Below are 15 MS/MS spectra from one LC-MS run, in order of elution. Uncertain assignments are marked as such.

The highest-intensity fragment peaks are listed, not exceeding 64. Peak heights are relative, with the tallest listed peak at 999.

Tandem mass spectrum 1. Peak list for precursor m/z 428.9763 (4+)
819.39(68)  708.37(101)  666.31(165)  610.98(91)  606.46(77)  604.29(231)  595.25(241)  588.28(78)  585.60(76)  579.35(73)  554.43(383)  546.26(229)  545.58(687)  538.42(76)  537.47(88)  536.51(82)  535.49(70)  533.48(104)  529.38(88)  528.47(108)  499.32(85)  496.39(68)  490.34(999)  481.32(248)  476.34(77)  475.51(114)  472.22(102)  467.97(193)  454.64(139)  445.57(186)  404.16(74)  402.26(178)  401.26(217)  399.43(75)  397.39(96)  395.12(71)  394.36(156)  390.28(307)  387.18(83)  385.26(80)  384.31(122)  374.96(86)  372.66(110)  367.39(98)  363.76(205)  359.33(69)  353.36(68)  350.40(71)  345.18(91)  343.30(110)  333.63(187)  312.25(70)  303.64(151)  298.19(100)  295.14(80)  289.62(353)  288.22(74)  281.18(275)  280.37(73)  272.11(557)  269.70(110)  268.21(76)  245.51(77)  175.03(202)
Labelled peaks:
490.34,y9++
272.11,y2
554.43,y10++
390.28,y7++
481.32,y9-H2O++ or b13+++
595.25,y5
401.26,y3
175.03,y1
333.63,y6++
666.31,y6
303.64,b5++ or y8+++
454.64,y8++
610.98,y11++
404.16,b3-H2O
579.35,b11-H2O++
Best hit: [Formyl]-KHQALQAEIAGHEPR (prob. 70%)

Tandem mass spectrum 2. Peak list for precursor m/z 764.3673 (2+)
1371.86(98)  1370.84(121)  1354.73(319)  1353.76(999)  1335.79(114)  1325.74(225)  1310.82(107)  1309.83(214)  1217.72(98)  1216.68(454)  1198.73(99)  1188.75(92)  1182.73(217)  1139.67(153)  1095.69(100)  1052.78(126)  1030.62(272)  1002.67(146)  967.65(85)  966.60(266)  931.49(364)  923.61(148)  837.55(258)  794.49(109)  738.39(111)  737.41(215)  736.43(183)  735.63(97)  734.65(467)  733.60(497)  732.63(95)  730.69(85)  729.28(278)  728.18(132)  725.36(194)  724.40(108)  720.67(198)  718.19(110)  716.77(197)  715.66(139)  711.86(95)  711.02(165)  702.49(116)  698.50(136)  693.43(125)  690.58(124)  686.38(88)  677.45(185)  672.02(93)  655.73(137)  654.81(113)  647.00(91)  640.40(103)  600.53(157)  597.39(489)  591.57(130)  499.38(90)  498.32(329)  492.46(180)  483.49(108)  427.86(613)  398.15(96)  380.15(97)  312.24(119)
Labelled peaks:
1353.76,b11
427.86,y6++
597.39,y4
1216.68,b10
931.49,b8
498.32,y3
1354.73,b11 13C
1030.62,b9
966.60,y7-NH3
837.55,y6-NH3
1325.74,a11
492.46,y7++
312.24,y2 or b3-NH3
1198.73,b10-H2O
1217.72,b10 13C
499.38,y3 13C
967.65,y7-NH3 13C
Best hit: [Formyl]-TAQSEETRVWHR (prob. 85%)

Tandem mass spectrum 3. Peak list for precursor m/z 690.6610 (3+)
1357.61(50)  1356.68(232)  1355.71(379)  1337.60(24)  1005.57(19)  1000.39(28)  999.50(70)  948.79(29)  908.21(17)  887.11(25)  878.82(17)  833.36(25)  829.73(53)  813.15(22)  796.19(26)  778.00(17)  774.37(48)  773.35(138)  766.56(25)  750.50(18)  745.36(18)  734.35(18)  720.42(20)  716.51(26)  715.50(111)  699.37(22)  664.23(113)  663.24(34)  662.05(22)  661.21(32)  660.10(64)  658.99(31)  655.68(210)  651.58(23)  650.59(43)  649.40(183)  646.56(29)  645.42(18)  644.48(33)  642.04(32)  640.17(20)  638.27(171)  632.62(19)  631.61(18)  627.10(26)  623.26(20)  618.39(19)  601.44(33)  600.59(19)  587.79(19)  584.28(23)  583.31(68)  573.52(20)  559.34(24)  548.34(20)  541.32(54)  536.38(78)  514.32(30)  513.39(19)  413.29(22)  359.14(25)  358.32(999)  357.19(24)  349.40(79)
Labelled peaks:
358.32,y6++ or y10+++
1355.71,b12
1356.68,b12 13C
649.40,y12++
773.35,b6
715.50,y6
536.38,y10++
999.50,b8
774.37,b6 13C
644.48,b5
1000.39,b8 13C
716.51,y6 13C
887.11,y16++
1337.60,b12-H2O
618.39,y5
645.42,b5 13C
Best hit: [Formyl]-LRDAC[Carbamidomethyl]EPESGPDPSTVRR (prob. 85%)

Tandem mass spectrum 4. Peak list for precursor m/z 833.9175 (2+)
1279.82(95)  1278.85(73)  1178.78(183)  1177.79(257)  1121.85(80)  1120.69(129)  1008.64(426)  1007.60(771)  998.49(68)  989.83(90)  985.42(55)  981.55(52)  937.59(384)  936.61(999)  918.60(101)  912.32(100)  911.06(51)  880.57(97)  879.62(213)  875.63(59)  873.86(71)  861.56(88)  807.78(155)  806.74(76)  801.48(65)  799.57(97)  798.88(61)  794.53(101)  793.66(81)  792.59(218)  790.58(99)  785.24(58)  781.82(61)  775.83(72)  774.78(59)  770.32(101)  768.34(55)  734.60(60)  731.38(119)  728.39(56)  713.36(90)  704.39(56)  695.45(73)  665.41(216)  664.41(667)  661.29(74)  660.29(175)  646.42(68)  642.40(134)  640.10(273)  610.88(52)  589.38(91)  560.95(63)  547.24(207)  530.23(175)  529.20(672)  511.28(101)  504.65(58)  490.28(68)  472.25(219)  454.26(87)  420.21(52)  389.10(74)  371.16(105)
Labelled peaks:
936.61,y9
1007.60,y10
529.20,b6-H2O
664.41,y6
1008.64,y10 13C
937.59,y9 13C
640.10,y13++
1177.79,y12
472.25,b5-H2O
792.59,y7
665.41,y6 13C
879.62,y8
547.24,b6
1178.78,y12 13C
660.29,b7
530.23,b6-H2O 13C
642.40,b7-H2O
1120.69,y11
731.38,b8
371.16,b4-H2O
770.32,b9-H2O
918.60,y9-H2O
880.57,y8 13C
589.38,y12++
713.36,b8-H2O
861.56,y8-H2O
793.66,y7 13C
1121.85,y11 13C
389.10,b4
661.29,b7 13C
1278.85,y13
695.45,y14-H2O++
490.28,b5
646.42,y6-H2O
560.95,y11++
704.39,y14++
985.42,b11-H2O
420.21,y4
Best hit: [Formyl]-GSSETGLAGSKPFSSVK (prob. 75%) or GSS[Formyl]ETGLAGSKPFSSVK (prob. 5%) or GS[Formyl]SETGLAGSKPFSSVK (prob. 5%)

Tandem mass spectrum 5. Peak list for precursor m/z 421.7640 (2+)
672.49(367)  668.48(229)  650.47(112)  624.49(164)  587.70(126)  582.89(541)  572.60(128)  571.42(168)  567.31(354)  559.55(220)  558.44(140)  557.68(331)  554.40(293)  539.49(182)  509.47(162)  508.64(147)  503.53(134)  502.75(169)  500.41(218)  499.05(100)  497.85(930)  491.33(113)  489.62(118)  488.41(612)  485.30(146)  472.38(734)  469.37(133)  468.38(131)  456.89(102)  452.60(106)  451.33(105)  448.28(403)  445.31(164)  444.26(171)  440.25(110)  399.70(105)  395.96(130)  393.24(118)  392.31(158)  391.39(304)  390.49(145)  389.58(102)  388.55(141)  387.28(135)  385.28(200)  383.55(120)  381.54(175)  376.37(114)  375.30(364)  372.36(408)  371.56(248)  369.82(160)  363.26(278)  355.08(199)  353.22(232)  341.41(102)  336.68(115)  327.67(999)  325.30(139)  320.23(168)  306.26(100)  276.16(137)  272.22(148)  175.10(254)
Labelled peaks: none made
Best hit: unknown

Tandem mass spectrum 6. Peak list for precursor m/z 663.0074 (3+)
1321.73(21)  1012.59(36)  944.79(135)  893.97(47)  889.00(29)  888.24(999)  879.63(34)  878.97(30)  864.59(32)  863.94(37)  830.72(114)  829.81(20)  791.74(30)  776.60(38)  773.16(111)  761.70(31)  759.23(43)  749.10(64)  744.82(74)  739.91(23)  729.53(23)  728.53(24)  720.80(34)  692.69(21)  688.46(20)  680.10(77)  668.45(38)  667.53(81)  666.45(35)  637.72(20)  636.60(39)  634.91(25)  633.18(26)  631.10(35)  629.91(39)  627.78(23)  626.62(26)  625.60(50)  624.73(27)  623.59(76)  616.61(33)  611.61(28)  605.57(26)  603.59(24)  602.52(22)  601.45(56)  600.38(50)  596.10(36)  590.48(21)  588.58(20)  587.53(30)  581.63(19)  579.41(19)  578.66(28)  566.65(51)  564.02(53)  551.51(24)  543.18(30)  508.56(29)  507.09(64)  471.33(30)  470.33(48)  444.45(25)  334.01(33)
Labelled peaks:
888.24,y15++
944.79,y16++
830.72,y14++
773.16,y13++
680.10,y11++
749.10,b13++
Best hit: VLDDGELLVQQTK[Carbamidomethyl]NSDR (prob. 50%) or VLDDGELLVQQTKNSD[Carbamidomethyl]R (prob. 15%)

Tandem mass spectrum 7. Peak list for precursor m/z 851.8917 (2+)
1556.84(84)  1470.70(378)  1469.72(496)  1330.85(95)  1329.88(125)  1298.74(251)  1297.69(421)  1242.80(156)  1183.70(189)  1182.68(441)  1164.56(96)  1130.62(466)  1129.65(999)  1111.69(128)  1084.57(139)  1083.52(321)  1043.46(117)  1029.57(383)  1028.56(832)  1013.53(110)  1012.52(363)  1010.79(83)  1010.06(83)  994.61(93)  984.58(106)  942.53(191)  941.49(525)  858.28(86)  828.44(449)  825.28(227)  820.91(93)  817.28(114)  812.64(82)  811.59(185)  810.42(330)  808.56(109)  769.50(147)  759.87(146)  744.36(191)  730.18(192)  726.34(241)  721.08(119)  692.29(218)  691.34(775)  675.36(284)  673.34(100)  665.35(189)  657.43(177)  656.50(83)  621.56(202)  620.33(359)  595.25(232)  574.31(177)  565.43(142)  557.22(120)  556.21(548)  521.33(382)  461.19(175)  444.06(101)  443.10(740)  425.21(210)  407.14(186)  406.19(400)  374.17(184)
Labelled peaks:
1129.65,y11
1028.56,y10
691.34,y7
556.21,b5-H2O
941.49,y9
1469.72,b14
1130.62,y11 13C
828.44,y8
1182.68,b11
1297.69,b12
406.19,y4
1029.57,y10 13C
521.33,y5
1470.70,b14 13C
1012.52,b9
620.33,y6
1083.52,b10
675.36,b6
1298.74,b12 13C
692.29,y7 13C
730.18,y14++
744.36,b7-H2O
942.53,y9 13C
665.35,y13++
1183.70,b11 13C
374.17,b3
574.31,b5
461.19,b4
1242.80,y12
565.43,y11++
1084.57,b10 13C
557.22,b5-H2O 13C
721.08,y14-H2O++
1013.53,b9 13C
673.34,y7-H2O
1164.56,b11-H2O
1556.84,b15
656.50,y13-H2O++
Best hit: [Formyl]-SEESLTSLHAVDGDSK (prob. 85%)

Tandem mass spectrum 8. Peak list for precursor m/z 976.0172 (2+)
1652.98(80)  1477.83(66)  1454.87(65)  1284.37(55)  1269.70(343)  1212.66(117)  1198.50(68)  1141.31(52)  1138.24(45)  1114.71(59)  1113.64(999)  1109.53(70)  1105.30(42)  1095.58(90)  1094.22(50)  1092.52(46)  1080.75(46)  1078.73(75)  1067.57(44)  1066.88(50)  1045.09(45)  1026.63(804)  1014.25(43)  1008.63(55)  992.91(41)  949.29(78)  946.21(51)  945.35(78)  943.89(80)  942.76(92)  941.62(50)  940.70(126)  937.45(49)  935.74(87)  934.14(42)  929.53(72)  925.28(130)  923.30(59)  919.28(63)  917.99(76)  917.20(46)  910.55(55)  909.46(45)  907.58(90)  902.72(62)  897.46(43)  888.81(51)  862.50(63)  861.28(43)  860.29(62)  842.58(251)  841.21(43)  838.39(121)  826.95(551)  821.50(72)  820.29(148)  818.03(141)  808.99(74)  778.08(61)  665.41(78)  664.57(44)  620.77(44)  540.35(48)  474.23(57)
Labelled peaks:
1113.64,y10
1026.63,y9
826.95,y16++
1269.70,y12
842.58,y7
818.03,y16-H2O++
838.39,b10
1212.66,y11
907.58,b11-H2O
1095.58,y10-H2O
1652.98,y16
665.41,b8-NH3
929.53,y8
1109.53,b13
1477.83,b17
1454.87,y14
862.50,y17++
1114.71,y10 13C
474.23,y3
1008.63,y9-H2O
1092.52,b13-NH3
897.46,a11
Best hit: LGGAPTGQGVSPSPSAILE[Carbamidomethyl]R (prob. 70%)

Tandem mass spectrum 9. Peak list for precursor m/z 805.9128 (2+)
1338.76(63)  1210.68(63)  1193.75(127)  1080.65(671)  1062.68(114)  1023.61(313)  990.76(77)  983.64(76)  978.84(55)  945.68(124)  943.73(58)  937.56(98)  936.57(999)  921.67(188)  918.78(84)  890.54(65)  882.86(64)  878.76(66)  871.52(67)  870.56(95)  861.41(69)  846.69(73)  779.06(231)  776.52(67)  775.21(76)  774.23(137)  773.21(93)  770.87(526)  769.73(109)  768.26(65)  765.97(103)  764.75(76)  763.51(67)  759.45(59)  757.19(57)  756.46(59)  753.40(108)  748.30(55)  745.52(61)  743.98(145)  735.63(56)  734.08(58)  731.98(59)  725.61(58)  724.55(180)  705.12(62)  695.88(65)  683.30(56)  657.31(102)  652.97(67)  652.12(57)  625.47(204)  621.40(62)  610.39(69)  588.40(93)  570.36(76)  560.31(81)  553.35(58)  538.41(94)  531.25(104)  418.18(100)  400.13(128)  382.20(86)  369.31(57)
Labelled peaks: none made
Best hit: no reliable match

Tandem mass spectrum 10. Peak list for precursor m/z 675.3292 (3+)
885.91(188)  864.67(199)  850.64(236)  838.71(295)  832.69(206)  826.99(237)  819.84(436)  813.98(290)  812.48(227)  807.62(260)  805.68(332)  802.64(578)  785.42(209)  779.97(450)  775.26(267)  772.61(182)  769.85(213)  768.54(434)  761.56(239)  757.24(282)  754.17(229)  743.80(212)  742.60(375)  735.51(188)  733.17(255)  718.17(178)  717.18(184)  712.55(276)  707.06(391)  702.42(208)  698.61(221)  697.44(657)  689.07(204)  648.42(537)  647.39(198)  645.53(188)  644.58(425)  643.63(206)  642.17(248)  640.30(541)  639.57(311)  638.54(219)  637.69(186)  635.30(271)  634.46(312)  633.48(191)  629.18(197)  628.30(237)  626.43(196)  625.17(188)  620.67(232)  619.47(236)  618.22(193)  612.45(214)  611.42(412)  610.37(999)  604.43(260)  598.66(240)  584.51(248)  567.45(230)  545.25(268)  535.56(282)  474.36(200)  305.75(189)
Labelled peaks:
610.37,y6
697.44,y7
768.54,y8
611.42,y6 13C
535.56,b10++
628.30,b12++
698.61,y7 13C
Best hit: FSASEASFLEGEASPPLGAR via the M+1 peak (prob. 40%)

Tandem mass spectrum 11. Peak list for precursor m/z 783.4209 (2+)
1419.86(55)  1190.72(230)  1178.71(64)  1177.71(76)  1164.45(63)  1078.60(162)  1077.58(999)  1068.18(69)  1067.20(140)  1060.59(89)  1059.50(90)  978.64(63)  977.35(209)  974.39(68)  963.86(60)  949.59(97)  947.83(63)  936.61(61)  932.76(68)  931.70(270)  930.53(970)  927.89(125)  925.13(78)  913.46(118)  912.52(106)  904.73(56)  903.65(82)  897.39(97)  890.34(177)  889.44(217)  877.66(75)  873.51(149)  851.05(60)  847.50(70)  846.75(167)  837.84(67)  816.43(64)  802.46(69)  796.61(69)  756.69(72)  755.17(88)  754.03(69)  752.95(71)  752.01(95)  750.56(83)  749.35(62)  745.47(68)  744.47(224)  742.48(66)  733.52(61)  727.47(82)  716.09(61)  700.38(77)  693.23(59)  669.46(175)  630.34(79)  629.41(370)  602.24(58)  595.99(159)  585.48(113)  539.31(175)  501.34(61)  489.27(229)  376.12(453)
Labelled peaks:
1077.58,y9
930.53,y8
376.12,b3
629.41,y5
931.70,y8 13C
1190.72,y10
489.27,b4
744.47,y6
669.46,y11++
539.31,y9++
1078.60,y9 13C
595.99,y10++
873.51,y7
913.46,y8-NH3
912.52,y8-H2O
1059.50,y9-H2O
727.47,y6-NH3
630.34,y5 13C
745.47,y6 13C
1164.45,b10
1419.86,b12
Best hit: [Formyl]-SLFIFGEDNIVRK (prob. 90%)

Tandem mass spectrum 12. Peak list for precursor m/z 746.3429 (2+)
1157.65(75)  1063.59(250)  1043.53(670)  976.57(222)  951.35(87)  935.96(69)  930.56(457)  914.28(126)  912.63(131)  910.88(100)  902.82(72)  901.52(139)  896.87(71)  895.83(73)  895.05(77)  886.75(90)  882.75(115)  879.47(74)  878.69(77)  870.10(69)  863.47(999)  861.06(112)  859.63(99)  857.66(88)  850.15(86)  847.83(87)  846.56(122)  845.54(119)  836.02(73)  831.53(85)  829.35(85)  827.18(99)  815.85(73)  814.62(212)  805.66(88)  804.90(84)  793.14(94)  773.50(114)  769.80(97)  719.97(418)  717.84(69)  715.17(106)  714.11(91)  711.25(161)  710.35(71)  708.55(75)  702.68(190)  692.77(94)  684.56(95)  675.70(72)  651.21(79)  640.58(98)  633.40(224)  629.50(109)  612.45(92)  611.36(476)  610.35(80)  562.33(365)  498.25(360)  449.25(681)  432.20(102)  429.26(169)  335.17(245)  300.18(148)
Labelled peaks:
863.47,y7
449.25,y3
1043.53,b10
611.36,b6-H2O
930.56,b9
562.33,y4
498.25,b5-H2O
1063.59,y9
335.17,y2
633.40,y5
976.57,y8
429.26,b4
300.18,b3
629.50,b6
432.20,y3-NH3 or y7++
612.45,b6-H2O 13C
1157.65,b11
Best hit: [Formyl]-SLAESIDDALNC[Carbamidomethyl]R (prob. 85%)

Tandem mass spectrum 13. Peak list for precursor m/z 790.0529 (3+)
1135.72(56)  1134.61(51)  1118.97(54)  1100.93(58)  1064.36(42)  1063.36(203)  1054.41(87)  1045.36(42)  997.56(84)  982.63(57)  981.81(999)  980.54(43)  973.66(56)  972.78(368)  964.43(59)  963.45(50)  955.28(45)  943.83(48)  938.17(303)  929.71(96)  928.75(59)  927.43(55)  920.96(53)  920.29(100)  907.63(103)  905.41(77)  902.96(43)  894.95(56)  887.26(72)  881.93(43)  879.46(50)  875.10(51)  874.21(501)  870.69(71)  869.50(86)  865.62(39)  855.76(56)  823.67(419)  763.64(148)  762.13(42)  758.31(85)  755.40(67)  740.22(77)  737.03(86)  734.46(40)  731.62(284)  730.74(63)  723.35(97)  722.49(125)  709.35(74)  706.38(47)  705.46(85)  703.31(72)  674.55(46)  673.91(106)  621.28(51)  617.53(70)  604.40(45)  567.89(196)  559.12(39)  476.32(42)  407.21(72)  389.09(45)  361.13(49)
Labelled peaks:
981.81,y18++
874.21,y16++
823.67,y15++
972.78,y18-H2O++
938.17,y17++
731.62,y13++
1063.36,y19++
567.89,y10++
722.49,y7
673.91,y12++
869.50,y8
705.46,y7-NH3 or b6-H2O
997.56,y9
407.21,b3
617.53,y11++
1135.72,b10
1134.61,y10
621.28,y6
980.54,y9-NH3
476.32,b4-H2O
Best hit: [Formyl]-NTYSQTALDIVHQFTTSQASK (prob. 85%)

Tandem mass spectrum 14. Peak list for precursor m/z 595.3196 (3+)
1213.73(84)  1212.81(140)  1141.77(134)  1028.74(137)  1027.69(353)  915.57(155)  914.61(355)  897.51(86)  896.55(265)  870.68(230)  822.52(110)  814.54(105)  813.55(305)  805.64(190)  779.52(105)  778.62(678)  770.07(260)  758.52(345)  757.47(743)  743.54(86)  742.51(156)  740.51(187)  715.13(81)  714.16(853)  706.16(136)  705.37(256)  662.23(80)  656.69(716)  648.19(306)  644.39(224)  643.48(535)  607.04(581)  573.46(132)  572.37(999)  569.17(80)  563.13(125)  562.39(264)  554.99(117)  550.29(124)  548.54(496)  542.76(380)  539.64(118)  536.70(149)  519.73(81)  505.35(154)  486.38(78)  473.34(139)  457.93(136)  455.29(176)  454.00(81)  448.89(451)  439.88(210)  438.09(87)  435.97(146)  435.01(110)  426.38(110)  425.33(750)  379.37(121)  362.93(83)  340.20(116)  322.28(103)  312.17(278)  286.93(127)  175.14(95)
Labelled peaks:
572.37,y4
714.16,y12++
425.33,y3
757.47,y6
656.69,y11++
778.62,y13++
607.04,b11++
643.48,y5
548.54,y14+++
448.89,b8-H2O++
914.61,b8
1027.69,b9
758.52,y6 13C
813.55,b7
312.17,y2
896.55,b8-H2O
562.39,b10-H2O++
870.68,y7
644.39,y5 13C
805.64,b14++
740.51,y6-NH3
455.29,b4-H2O
742.51,b6
915.57,b8 13C
505.35,b9-H2O++
435.97,y7++
1212.81,b11
473.34,b4
1028.74,b9 13C
457.93,b8++
1141.77,b10
573.46,y4 13C
286.93,y4++
379.37,y6++
340.20,b3-H2O
426.38,y3 13C
814.54,b7 13C
322.28,y5++
175.14,y1
743.54,b6 13C
897.51,b8-H2O 13C
1213.73,b11 13C
519.73,y13+++
486.38,y8++
Best hit: [Formyl]-ISEDLRATLNAFLHR (prob. 80%) or IS[Formyl]EDLRATLNAFLHR (prob. 10%)

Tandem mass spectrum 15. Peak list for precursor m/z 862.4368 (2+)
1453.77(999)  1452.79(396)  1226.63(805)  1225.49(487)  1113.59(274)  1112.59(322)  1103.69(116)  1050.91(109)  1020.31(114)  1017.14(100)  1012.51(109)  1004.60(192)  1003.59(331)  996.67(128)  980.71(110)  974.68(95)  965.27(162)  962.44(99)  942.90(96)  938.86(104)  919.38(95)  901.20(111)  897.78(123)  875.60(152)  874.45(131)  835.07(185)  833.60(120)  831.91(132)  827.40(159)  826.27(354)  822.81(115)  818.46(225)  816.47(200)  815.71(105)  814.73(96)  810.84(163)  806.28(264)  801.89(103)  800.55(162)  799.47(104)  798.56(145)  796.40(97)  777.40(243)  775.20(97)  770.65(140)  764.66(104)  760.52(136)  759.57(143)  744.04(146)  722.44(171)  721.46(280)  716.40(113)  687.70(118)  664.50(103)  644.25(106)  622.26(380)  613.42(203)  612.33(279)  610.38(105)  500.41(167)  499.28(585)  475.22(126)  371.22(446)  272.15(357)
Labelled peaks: none made
Best hit: unassigned

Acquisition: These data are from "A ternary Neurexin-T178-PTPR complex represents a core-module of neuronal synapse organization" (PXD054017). Species listed for the study: Mus musculus and Rattus norvegicus. Sample details: material: brain membrane fraction; treatment: affinity purification with anti-RTN4R; method: Orbitrap Elite, CID top10. Peptides were produced with trypsin as the protease. Expect fragment mass errors of up to 0.5 m/z.